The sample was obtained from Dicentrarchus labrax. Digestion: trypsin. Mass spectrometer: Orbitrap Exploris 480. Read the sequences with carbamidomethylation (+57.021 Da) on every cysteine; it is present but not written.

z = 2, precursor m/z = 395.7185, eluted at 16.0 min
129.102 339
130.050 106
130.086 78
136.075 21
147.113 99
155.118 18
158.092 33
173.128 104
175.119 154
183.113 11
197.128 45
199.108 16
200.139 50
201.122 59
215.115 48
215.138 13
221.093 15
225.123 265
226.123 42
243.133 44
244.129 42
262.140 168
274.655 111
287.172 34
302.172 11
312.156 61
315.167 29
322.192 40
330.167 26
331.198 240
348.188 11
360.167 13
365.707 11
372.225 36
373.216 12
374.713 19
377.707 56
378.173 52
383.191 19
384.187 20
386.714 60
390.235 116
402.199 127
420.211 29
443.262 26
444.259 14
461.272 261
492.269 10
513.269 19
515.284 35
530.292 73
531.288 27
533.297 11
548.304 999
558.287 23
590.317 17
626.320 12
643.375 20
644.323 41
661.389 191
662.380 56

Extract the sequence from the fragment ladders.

The precursor appears at m/z 395.7185 with charge 2+; its neutral mass is 789.422 Da.

With water plus a proton (19.018) as the starting point, the y ladder from the C-terminus reads:
y1 147.113: +128.095 = K
y2 262.140: +115.027 = D
y3 390.235: +128.095 = K
y4 461.272: +71.037 = A
y5 548.304: +87.032 = S
y6 661.389: +113.085 = L/I
MH+ minus the last y ion: 129.04 = a gap consistent with E

From a start of one proton (1.007), the b ions read from the N-terminal end:
b1 130.050: +129.043 = a gap consistent with E
b2 243.133: +113.083 = L/I
b3 330.167: +87.034 = S
b(n) 644.323: +314.156 = a mass that would fit K + W, or Q + W
From the last b ion to the whole peptide (MH+ - H2O): 128.10 = K

These steps get as far as [129.043]LSAKDK, leaving the gaps open. L is written for L/I.

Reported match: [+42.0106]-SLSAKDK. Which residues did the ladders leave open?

129.043 Da is [+42.0106]-S, whose residues add up to 129.043.
Whole peptide: calculated 789.423 Da, measured 789.422.

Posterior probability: 0.99
Matched peaks: 129.102 = y1-H2O, 130.050 = b1, 130.086 = y1-NH3, 147.113 = y1, 173.128 = internal LS-CO, 183.113 = internal LS-H2O, 200.139 = internal AK, 201.122 = internal LS, 215.138 = a2, 225.123 = b2-H2O, 243.133 = b2, 244.129 = y2-H2O, 262.140 = y2, 274.655 = y5++, 287.172 = internal SAK, 302.172 = a3, 312.156 = b3-H2O, 315.167 = internal AKD, 322.192 = y6-H2O++, 330.167 = b3, 331.198 = y6++, 372.225 = y3-H2O, 383.191 = b4-H2O, 386.714 = precursor-H2O++, 390.235 = y3, 402.199 = internal SAKD, 443.262 = y4-H2O, 461.272 = y4, 530.292 = y5-H2O, 548.304 = y5, 626.320 = b6-H2O, 643.375 = y6-H2O, 644.323 = b6, 661.389 = y6